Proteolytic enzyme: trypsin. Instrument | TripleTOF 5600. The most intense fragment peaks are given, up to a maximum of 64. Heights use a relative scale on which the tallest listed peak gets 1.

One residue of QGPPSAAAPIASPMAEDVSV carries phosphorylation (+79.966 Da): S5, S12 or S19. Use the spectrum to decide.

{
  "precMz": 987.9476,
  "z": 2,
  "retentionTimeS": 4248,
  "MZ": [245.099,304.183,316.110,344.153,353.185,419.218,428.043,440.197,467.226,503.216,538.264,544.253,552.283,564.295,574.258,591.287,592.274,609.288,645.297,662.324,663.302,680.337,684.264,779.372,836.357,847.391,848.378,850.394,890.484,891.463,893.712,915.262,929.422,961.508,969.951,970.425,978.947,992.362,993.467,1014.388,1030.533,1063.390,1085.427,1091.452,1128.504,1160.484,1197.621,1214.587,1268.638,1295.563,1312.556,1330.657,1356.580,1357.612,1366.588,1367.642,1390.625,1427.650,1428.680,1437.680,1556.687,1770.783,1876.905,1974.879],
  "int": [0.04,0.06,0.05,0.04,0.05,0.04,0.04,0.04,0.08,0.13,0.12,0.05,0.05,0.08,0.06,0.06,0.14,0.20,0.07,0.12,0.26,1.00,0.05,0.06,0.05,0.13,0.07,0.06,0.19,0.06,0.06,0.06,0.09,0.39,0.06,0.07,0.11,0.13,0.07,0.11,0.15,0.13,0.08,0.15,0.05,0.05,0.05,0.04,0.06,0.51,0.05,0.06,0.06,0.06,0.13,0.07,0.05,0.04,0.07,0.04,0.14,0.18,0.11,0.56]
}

The modification resides on S12; written in full, QGPPSAAAPIAS(ph)PMAEDVSV. ion(s): b8 at 680.337, b11 at 961.508 and y12 at 1295.563 | fits: S12 | does not fit: S5. The signal assigned to y8 at 847.391, b16 at 1556.687 and b18 at 1770.783 is compatible with S12 and not with S19.

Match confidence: 0.99
Peak annotations: 680.337 [b8] | 1295.563 [y12] | 961.508 [b11] | 663.302 [b8-NH3] | 609.288 [b7] | 890.484 [b10] | 1770.783 [b18] | 1030.533 [b12-H3PO4] | 592.274 [b7-NH3] | 1556.687 [b16] | 1366.588 [y13] | 847.391 [y8] | 662.324 [b8-H2O] | 538.264 [b6] | 1014.388 [y9] | 978.947 [p-H2O^2+] | 467.226 [b5] | 1085.427 [y10] | 1356.580 [b14] | 304.183 [y3] | 591.287 [b7-H2O] | 1268.638 [y13-H3PO4] | 353.185 [int PPSA] | 1128.504 [b12] | 419.218 [y4] | 1427.650 [b15]